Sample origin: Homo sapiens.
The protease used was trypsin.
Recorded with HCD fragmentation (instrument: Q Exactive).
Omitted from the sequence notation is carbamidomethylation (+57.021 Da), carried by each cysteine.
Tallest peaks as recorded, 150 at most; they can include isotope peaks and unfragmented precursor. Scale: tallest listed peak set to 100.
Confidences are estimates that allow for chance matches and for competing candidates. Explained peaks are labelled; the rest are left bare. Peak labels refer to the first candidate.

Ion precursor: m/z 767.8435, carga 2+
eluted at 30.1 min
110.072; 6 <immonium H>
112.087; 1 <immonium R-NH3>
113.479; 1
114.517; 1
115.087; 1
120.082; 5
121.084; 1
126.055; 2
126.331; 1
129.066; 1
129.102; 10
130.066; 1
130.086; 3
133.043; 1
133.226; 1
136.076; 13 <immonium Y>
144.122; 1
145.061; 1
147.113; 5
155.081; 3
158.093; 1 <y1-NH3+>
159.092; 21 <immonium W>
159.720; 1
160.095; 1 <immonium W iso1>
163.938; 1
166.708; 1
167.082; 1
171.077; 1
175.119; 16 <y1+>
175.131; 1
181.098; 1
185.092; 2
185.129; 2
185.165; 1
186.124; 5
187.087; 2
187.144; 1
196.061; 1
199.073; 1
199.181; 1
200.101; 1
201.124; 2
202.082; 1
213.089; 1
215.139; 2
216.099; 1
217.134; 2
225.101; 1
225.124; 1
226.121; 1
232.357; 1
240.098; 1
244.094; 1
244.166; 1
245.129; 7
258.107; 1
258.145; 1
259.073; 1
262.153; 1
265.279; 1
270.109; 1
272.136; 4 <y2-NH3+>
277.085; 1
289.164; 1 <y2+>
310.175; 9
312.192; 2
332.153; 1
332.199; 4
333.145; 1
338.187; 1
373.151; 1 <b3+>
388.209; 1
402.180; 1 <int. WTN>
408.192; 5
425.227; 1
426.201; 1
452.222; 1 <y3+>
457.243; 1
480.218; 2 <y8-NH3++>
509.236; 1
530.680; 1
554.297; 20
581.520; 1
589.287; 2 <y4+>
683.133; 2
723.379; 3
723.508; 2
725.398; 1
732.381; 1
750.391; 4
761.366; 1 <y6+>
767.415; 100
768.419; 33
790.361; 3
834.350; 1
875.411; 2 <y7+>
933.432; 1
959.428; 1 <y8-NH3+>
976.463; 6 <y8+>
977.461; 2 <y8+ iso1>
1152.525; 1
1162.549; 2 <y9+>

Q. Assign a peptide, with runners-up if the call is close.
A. ADWWTNTAHYNR
Reliability: 99%
Could also be: none close

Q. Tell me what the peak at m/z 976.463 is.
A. The identity of the m/z 976.463 peak is y8+: the last 8 residues (TNTAHYNR), charge 1+.

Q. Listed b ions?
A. b3.

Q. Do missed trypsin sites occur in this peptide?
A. No missed cleavages.